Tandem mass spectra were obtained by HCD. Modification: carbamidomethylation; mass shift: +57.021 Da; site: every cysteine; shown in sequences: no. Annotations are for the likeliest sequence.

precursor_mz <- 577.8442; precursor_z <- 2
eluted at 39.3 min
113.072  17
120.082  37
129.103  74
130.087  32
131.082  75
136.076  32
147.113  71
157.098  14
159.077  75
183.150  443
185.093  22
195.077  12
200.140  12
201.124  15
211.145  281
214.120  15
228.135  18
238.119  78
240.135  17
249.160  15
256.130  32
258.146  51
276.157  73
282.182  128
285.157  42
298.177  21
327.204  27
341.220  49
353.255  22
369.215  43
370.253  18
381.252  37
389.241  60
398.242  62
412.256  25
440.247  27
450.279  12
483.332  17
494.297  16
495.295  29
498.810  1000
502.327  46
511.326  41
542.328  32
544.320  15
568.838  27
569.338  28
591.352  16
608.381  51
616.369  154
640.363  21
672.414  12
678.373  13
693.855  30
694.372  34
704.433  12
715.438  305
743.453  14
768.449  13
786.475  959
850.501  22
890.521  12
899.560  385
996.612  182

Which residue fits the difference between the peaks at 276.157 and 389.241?
Taking the difference yields 113.084, in agreement with leucine or isoleucine (L/I), residue mass 113.084.

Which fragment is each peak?
498.810 [y9(2+)], 786.475 [y7], 183.150 [internal-PL-CO], 899.560 [y8], 715.438 [y6], 211.145 [internal-PL], 996.612 [y9], 616.369 [y5], 282.182 [internal-PLA], 238.119 [b3-H2O], 131.082 [a2], 159.077 [b2], 129.103 [y1-H2O], 276.157 [y2], 147.113 [y1], 398.242 [internal-LAVN], 389.241 [y3], 608.381 [internal-PLAVNL], 258.146 [y2-H2O], 341.220 [a4], 502.327 [y4], 369.215 [b4], 285.157 [internal-AVN], 381.252 [internal-PLAV], 542.328 [y10(2+)], 130.087 [y1-NH3], 256.130 [b3], 495.295 [internal-PLAVN], 569.338 [p-H2O(2+) iso1], 568.838 [p-H2O(2+)], 327.204 [internal-VNL], 185.093 [internal-SP], 298.177 [internal-SPL], 228.135 [a3], 214.120 [internal-VN], 157.098 [internal-SP-CO], 450.279 [y8(2+)]

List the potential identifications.
ASPLAVNLLEK, firm, 99%

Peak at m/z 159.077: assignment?
The signal at m/z 159.077 corresponds to b2, namely the first 2 residues (AS), charge 1+.

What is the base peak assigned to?
m/z 498.810 = y9(2+); the last 9 residues (PLAVNLLEK), charge 2+.

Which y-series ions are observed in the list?
y1, y2, y3, y4, y5, y6, y7, y8, y9 and y10.